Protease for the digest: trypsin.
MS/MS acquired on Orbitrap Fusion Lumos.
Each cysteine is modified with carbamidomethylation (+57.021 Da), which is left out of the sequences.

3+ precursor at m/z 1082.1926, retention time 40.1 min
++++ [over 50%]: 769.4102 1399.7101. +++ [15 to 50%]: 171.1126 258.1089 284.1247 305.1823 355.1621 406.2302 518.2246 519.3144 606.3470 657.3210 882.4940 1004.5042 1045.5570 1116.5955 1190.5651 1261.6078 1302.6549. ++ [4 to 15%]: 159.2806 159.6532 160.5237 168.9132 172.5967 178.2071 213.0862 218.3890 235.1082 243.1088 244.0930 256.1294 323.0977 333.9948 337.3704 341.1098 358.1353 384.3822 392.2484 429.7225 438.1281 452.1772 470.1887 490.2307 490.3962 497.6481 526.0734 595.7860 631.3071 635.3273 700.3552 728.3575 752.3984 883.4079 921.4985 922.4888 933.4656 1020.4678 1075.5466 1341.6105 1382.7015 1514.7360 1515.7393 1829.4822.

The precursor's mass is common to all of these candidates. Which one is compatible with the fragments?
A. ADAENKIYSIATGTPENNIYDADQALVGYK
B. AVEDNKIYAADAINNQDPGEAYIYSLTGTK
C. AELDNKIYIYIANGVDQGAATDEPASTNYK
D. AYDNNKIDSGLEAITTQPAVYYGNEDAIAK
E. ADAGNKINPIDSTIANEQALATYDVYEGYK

The peptide is AVEDNKIYAADAINNQDPGEAYIYSLTGTK (B). Totals of matched b and y ions: 1 for A, 21 for B, 0 for C, 2 for D and 1 for E.

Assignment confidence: very strong, 99%
Matched peaks: 1399.7101 -> y13; 769.4102 -> y7; 1045.5570 -> y9; 606.3470 -> y6; 882.4940 -> y8; 284.1247 -> PGE internal; 1116.5955 -> y10; 406.2302 -> y4; 305.1823 -> y3; 355.1621 -> PGEA internal; 519.3144 -> y5; 1261.6078 -> b12; 258.1089 -> AAD internal; 1302.6549 -> y12; 657.3210 -> b6; 1190.5651 -> b11; 1004.5042 -> b9; 518.2246 -> PGEAY internal; 171.1126 -> b2; 1515.7393 -> y14 isotope; 933.4656 -> b8; 1075.5466 -> b10; 752.3984 -> b7-H2O; 1514.7360 -> y14; 595.7860 -> b11++; 358.1353 -> NQD internal; 235.1082 -> YA internal; 243.1088 -> NQ internal; 700.3552 -> y13++; 631.3071 -> b12++; 244.0930 -> QD internal; 213.0862 -> DP internal